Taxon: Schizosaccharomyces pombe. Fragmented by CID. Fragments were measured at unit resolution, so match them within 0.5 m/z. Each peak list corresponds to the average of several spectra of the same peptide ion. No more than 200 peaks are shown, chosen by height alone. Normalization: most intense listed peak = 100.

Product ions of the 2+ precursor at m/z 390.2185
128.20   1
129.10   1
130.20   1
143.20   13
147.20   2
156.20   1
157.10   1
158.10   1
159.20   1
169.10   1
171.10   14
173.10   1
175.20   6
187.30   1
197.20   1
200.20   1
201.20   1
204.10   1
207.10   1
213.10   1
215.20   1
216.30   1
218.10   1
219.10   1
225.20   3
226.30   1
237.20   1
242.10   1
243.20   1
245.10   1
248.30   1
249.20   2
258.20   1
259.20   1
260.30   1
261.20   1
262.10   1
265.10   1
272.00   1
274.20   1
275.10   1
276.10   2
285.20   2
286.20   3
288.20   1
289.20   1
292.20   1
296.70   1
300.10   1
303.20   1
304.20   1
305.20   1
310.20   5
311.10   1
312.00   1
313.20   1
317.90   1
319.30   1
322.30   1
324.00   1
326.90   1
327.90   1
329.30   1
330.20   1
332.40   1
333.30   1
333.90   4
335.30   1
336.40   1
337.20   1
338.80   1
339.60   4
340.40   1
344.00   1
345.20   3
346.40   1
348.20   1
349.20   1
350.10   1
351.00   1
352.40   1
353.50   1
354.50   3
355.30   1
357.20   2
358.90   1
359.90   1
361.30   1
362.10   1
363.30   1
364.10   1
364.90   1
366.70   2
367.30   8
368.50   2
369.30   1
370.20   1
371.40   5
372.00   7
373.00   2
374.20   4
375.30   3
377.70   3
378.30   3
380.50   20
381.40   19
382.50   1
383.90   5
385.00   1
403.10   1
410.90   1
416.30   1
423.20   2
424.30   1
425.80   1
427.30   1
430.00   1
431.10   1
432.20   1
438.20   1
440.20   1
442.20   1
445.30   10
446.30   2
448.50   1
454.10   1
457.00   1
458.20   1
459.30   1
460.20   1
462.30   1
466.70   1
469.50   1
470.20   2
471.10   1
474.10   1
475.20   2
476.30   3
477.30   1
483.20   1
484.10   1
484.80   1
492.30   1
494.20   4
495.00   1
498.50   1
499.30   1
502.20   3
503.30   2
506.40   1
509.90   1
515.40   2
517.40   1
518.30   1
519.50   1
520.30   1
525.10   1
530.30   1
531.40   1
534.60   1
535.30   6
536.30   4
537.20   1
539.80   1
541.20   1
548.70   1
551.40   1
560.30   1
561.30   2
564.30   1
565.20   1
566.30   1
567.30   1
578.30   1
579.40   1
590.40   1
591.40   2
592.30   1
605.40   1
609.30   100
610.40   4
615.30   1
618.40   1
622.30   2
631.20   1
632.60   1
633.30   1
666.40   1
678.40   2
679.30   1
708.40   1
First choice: AVDAIYK 99%
Mods: none | Theoretical neutral mass: 778.4225 Da | Intensity explained: 37% | Organism: Schizosaccharomyces pombe | Order not shown by the fragments: A1-V2, A4-I5, Y6-K7
Fragment assignments: 310.20 y2+; 494.20 y4+; 609.30 y5+; 171.10 b2+; 286.20 b3+; 476.30 y4-H2O+; 143.20 a2+; 477.30 y4-H2O+ isotope; 610.40 y5+ isotope